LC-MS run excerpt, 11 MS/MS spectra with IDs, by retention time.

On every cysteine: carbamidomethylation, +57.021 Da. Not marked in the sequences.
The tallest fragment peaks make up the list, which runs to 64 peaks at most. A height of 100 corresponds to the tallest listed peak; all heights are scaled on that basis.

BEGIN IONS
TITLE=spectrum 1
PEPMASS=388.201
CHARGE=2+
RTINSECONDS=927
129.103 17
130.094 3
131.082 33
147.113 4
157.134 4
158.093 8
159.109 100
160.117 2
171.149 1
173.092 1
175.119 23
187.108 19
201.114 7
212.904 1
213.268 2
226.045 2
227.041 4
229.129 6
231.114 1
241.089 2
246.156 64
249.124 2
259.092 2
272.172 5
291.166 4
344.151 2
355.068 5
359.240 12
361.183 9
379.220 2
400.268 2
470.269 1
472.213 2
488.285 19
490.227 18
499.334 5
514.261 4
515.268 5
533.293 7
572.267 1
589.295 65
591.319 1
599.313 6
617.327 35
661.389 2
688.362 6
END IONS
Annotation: y1-NH3 at 158.093, y1 at 175.119, b2 at 187.108, y2-NH3 at 229.129, y2 at 246.156, y3 at 361.183, y4-H2O at 472.213, y4 at 490.227, y5-NH3 at 572.267, y5 at 589.295, y6 at 688.362
Peptide: SVVEDAR, confident
Species: Brucella abortus; Residues the ladder does not order: none

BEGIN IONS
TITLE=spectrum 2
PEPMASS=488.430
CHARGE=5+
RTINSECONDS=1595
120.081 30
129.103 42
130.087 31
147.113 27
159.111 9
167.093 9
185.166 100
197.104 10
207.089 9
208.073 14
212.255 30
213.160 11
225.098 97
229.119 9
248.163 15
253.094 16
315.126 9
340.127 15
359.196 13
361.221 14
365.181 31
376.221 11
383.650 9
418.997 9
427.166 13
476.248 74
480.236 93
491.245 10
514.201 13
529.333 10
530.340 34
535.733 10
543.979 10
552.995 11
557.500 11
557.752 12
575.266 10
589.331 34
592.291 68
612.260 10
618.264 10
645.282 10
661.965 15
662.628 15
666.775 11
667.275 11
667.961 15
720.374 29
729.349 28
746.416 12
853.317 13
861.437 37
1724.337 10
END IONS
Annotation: imm(F) at 120.081, y1-H2O at 129.103, y1-NH3 at 130.087, y1 at 147.113, a2 at 185.166, b2 at 213.160, y2 at 248.163, internal-SHD at 340.127, y3-NH3 at 359.196, y6²⁺ at 365.181, y3 at 376.221, y4 at 491.245, internal-HDFN at 514.201, y5-NH3 at 575.266, y5 at 592.291, b11²⁺ at 645.282, y17³⁺ at 667.961, y6 at 729.349
Peptide: LVSHDFNHDSHSSVFHTDQTK, probable
Species: Brucella abortus; Residues the ladder does not order: L1-V2, S3-H4, D5-H11, S12-F15

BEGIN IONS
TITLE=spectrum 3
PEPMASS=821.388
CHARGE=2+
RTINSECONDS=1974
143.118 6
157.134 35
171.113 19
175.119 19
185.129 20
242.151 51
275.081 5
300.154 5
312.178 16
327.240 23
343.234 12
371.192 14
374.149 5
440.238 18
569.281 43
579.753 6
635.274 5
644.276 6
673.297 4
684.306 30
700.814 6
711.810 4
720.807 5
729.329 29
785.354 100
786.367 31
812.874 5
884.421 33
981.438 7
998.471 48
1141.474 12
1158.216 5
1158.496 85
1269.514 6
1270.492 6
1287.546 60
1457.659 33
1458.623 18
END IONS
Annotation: internal-IG-CO at 143.118, a2 at 157.134, internal-IG at 171.113, y1 at 175.119, b2 at 185.129, b3 at 242.151, internal-CN at 275.081, internal-GLE at 300.154, y2 at 312.178, internal-CNV at 374.149, y3 at 440.238, y4 at 569.281, y9²⁺ at 579.753, y10-H2O²⁺ at 635.274, y10²⁺ at 644.276, y5 at 684.306, y11²⁺ at 700.814, y12-NH3²⁺ at 720.807, y12²⁺ at 729.329, y6 at 785.354, p-NH3²⁺ at 812.874, y7 at 884.421, y8-NH3 at 981.438, y8 at 998.471, y9-NH3 at 1141.474, y9 at 1158.496, y10-H2O at 1269.514, y10 at 1287.546, y12 at 1457.659
Peptide: AIGLECNVTDEQHR, confident
Species: Brucella abortus; Residues the ladder does not order: A1-I2

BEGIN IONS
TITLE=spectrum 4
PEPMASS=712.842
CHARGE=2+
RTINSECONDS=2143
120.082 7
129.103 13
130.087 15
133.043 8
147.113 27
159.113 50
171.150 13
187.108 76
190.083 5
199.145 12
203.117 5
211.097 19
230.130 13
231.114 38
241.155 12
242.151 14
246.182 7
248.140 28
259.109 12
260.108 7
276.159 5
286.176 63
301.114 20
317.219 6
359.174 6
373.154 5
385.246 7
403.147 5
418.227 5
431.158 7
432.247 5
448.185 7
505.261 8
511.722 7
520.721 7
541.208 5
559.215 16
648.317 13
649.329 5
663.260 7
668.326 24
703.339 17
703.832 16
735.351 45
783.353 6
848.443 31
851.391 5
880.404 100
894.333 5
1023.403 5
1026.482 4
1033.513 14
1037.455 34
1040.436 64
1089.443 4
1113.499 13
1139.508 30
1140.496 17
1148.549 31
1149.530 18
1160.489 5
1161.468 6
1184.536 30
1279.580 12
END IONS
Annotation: y1-H2O at 129.103, y1-NH3 at 130.087, imm(C(cam)) at 133.043, y1 at 147.113, a2 at 159.113, internal-VV-CO at 171.150, b2 at 187.108, internal-VV at 199.145, internal-VC at 260.108, b3 at 286.176, internal-VVC at 359.174, b4 at 385.246, y4 at 418.227, y5 at 505.261, y9²⁺ at 520.721, internal-PDYSEA at 663.260, y6 at 668.326, p-H2O²⁺ at 703.832, y7 at 783.353, y8 at 880.404, y9-NH3 at 1023.403, y9 at 1040.436, y10 at 1139.508
Peptide: SVVVCPDYSEAAK, confident
Species: Brucella abortus; Residues the ladder does not order: S1-V2, E10-A12

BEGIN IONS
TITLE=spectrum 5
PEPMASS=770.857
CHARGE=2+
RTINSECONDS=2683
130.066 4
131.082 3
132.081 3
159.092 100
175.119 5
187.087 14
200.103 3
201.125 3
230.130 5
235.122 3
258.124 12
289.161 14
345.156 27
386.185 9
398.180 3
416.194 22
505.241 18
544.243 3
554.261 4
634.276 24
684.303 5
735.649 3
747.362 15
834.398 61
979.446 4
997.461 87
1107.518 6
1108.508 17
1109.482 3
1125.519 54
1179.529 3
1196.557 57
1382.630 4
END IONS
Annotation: a2 at 131.082, imm(W) at 159.092, y1 at 175.119, internal-AQ at 200.103, internal-SI at 201.125, internal-AW-CO at 230.130, internal-AW at 258.124, y2 at 289.161, b3 at 345.156, internal-WAQ at 386.185, b4-H2O at 398.180, b4 at 416.194, y4 at 505.241, b5 at 544.243, y9-H2O²⁺ at 554.261, y5 at 634.276, y6 at 747.362, y7 at 834.398, y8-H2O at 979.446, y8 at 997.461, y9-H2O at 1107.518, y9-NH3 at 1108.508, y9 at 1125.519, y10-NH3 at 1179.529, y10 at 1196.557, y11 at 1382.630
Peptide: SAWAQYSIESENR, confident
Species: Brucella abortus; Residues the ladder does not order: S1-A2, S10-E11

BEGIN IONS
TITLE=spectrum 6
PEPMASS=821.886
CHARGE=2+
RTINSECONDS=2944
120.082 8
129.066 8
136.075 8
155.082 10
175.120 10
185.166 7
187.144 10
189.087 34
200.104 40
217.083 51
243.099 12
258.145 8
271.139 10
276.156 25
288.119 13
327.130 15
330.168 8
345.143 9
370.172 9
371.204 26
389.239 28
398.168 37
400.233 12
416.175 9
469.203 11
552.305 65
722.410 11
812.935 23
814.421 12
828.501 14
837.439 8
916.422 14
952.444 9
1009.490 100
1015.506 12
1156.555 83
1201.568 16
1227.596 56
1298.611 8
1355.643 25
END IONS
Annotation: imm(F) at 120.082, internal-AG at 129.066, imm(Y) at 136.075, a2 at 189.087, internal-AGA at 200.104, b2 at 217.083, y2-H2O at 258.145, internal-AGAA at 271.139, y2 at 276.156, b3 at 288.119, b4-H2O at 327.130, b4 at 345.143, y3 at 389.239, b5-H2O at 398.168, b5 at 416.175, b6-H2O at 469.203, y4 at 552.305, y6 at 722.410, y7 at 837.439, y9 at 1009.490, y10 at 1156.555, y11 at 1227.596, y12 at 1298.611, y13 at 1355.643
Peptide: SEAGAAFGDDAVYIEK, confident
Species: Brucella abortus; Residues the ladder does not order: S1-E2, G8-D9, A11-V12, E15-K16
Apparently also in the isolation window: TLDIDAVQEQMPQR [z=2] - y1 at 175.120, b3 at 330.168, y3 at 400.233, y8 at 1015.506, y10 at 1201.568

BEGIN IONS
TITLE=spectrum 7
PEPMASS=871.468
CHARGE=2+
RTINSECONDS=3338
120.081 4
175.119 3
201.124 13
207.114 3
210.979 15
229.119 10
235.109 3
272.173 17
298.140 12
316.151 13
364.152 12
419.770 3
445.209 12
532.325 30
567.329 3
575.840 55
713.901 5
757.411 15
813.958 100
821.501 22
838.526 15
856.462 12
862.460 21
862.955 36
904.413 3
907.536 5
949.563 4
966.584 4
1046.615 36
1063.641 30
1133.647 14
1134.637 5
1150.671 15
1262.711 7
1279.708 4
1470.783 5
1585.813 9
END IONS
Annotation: imm(F) at 120.081, y1 at 175.119, a2 at 201.124, internal-SF-CO at 207.114, b2 at 229.119, internal-SF at 235.109, y2 at 272.173, b3-H2O at 298.140, b3 at 316.151, internal-SFE at 364.152, b4-H2O at 445.209, y10²⁺ at 532.325, y11-NH3²⁺ at 567.329, y11²⁺ at 575.840, y13²⁺ at 713.901, y14²⁺ at 757.411, y15²⁺ at 813.958, y7-NH3 at 821.501, y7 at 838.526, p-H2O²⁺ at 862.460, p-NH3²⁺ at 862.955, b9 at 904.413, y9-NH3 at 949.563, y9 at 966.584, y10-NH3 at 1046.615, y10 at 1063.641, y11-NH3 at 1133.647, y11 at 1150.671, y12 at 1279.708, b14 at 1470.783
Peptide: DLSFESPGAPLSLRPR, confident
Species: Brucella abortus; Residues the ladder does not order: G8-A9, P10-R14

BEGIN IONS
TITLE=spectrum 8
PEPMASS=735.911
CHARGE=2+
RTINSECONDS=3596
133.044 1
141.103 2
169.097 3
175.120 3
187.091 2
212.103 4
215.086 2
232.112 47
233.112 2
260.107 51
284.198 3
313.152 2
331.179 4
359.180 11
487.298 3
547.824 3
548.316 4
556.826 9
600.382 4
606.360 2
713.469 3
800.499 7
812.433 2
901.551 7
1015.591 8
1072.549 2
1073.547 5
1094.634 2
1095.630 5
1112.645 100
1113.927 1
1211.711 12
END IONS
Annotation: a1 at 133.044, y1 at 175.120, internal-PN at 212.103, a2 at 232.112, b2 at 260.107, internal-PNT at 313.152, a3 at 331.179, b3 at 359.180, y4 at 487.298, y10-H2O²⁺ at 547.824, y10-NH3²⁺ at 548.316, y10²⁺ at 556.826, y5 at 600.382, y11²⁺ at 606.360, y6 at 713.469, y7 at 800.499, y8 at 901.551, y9 at 1015.591, y10-H2O at 1094.634, y10-NH3 at 1095.630, y10 at 1112.645, y11 at 1211.711
Peptide: CVVPNTSLIQALR, confident
Species: Brucella abortus; Residues the ladder does not order: C1-V2, Q10-L12

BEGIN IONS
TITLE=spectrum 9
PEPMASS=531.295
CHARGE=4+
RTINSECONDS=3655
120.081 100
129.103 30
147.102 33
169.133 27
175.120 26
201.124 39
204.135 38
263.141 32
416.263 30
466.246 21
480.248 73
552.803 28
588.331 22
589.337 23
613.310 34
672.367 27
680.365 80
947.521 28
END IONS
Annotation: imm(F) at 120.081, y1-H2O at 129.103, internal-SL at 201.124, y2 at 204.135, b5 at 466.246, y4 at 480.248, b11²⁺ at 552.803, b6 at 613.310, b14²⁺ at 672.367, y6 at 680.365, y9 at 947.521
Peptide: ATHGVFIAIGHAPAVSLFEGK, probable
Species: Brucella abortus; Residues the ladder does not order: A1-V5, I7-H11, P13-A14, S16-L17, F18-E19, G20-K21

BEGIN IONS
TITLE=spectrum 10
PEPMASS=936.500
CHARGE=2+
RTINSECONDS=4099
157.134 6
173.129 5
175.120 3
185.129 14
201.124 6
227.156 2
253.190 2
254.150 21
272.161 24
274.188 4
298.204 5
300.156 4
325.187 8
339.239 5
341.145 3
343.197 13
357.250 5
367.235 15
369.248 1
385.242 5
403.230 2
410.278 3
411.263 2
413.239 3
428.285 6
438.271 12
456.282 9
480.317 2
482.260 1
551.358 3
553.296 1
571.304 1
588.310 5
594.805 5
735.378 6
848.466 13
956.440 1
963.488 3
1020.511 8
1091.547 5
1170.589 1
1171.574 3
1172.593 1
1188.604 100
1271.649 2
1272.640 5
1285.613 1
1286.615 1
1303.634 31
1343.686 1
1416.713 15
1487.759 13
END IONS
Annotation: a2 at 157.134, internal-SI-CO at 173.129, y1 at 175.120, b2 at 185.129, internal-SI at 201.124, b3-H2O at 254.150, b3 at 272.161, y2 at 274.188, internal-AID at 300.156, internal-DPAG at 341.145, internal-ASIA at 343.197, a4 at 357.250, b4-H2O at 367.235, b4 at 385.242, y3 at 403.230, internal-IAID at 413.239, a5 at 428.285, b5-H2O at 438.271, b5 at 456.282, b6-H2O at 551.358, y5 at 588.310, y11²⁺ at 594.805, y6 at 735.378, y7 at 848.466, y8 at 963.488, y9 at 1020.511, y10 at 1091.547, y11-H2O at 1170.589, y11-NH3 at 1171.574, y11 at 1188.604, y12-H2O at 1285.613, y12-H2O isotope at 1286.615, y12 at 1303.634, y13 at 1416.713, y14 at 1487.759
Peptide: LASIAIDPAGDIFGQEVR, confident
Species: Brucella abortus; Residues the ladder does not order: L1-A2, G14-Q15

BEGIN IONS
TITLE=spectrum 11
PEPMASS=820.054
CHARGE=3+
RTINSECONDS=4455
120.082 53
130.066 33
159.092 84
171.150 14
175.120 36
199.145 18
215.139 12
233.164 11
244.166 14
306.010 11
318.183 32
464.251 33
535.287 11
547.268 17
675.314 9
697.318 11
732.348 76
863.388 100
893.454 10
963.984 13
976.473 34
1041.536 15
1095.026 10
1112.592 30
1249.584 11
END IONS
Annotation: imm(F) at 120.082, imm(W) at 159.092, a2 at 171.150, y1 at 175.120, b2 at 199.145, b5-H2O at 464.251, y4 at 547.268, y6 at 732.348, y7 at 863.388, y8 at 976.473, y10 at 1249.584
Peptide: VVEPGHQFEWSWLMGQWADR, probable
Species: Brucella abortus; Residues the ladder does not order: E3-W10, S11-W12, G15-Q16, W17-D19

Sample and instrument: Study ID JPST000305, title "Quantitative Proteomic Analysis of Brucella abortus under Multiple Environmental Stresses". The sample derives from Brucella abortus. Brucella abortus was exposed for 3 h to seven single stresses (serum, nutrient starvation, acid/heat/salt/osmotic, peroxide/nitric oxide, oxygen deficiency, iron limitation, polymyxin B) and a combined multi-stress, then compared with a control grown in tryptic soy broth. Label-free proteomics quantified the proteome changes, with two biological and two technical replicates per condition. Digestion enzyme: trypsin. Acquisition instrument: Q Exactive.